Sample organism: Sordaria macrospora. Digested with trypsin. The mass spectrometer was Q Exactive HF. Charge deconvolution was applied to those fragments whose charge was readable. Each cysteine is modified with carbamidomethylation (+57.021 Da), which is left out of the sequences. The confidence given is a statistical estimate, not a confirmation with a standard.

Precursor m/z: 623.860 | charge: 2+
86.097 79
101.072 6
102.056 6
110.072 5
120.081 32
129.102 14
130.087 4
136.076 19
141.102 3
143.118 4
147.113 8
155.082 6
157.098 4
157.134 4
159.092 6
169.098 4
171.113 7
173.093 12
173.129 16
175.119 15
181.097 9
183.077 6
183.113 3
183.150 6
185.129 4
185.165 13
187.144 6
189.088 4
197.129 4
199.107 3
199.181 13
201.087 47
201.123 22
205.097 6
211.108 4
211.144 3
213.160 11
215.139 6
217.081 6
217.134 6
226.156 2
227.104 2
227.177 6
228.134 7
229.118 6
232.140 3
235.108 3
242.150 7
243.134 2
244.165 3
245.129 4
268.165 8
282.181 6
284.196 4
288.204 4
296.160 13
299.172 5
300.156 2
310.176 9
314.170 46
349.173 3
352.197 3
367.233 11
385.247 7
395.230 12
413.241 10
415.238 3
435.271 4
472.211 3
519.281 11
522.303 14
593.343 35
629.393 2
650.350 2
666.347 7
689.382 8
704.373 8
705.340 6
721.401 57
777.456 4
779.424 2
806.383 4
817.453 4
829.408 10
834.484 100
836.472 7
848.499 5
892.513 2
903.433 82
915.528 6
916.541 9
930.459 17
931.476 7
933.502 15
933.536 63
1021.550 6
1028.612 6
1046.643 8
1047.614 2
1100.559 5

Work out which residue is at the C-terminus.
R, arginine.

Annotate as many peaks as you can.
86.097 imm L/I | 101.072 imm Q | 102.056 a1+ | 120.081 imm F | 157.134 int(AL-CO) | 173.093 a2+ | 175.119 y1+ | 183.077 b2-H2O+ | 185.129 int(AL) | 185.165 int(LV-CO) | 201.087 b2+ | 213.160 int(LV) | 235.108 int(SF) | 242.150 int(LQ) | 284.196 int(ALV) | 288.204 y2+ | 296.160 b3-H2O+ | 314.170 b3+ | 352.197 y6-H2O++ | 385.247 a4+ | 395.230 b4-H2O+ | 413.241 b4+ | 435.271 y3+ | 522.303 y4+ | 593.343 y5+ | 704.373 y6-NH3+ | 721.401 y6+ | 817.453 y7-NH3+ | 834.484 y7+ | 916.541 y8-NH3+ | 1028.612 y9-H2O+ | 1046.643 y9+

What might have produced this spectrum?
EALVLQASFLR
Estimated confidence: near certain, 99%

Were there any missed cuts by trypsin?
Count: 0.

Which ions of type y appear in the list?
y1, y2, y3, y4, y5, y6, y7 and y9.